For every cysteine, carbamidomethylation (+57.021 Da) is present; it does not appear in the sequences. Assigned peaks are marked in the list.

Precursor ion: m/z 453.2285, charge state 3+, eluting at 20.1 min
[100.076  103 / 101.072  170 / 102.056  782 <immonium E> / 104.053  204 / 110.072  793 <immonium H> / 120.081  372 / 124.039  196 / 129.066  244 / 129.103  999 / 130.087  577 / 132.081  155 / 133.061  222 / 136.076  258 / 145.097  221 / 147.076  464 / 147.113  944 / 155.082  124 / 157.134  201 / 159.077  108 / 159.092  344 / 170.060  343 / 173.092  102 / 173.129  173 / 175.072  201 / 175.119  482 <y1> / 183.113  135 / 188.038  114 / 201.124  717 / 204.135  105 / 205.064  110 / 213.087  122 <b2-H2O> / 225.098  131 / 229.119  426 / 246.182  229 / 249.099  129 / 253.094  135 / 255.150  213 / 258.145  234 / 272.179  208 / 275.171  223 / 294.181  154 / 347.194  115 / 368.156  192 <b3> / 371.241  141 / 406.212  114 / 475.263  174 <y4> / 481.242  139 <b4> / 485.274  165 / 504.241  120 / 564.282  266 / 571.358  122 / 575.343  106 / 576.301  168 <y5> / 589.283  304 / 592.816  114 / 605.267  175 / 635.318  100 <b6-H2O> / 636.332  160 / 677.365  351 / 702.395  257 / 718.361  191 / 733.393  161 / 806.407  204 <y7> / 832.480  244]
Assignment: [+42.0106]-TSHIATETSVNR [90%]
Mods: acetylation on the N-terminus; Chemical formula: C55H92N18O22; Theoretical neutral mass: 1356.6634 Da; Share of listed intensity explained: 19%; Cleavages seen: 6 of 11; Order not shown by the fragments: T1-H3, T6-E7, S9-N11

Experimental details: The protease used was trypsin. MS/MS fragmentation: HCD.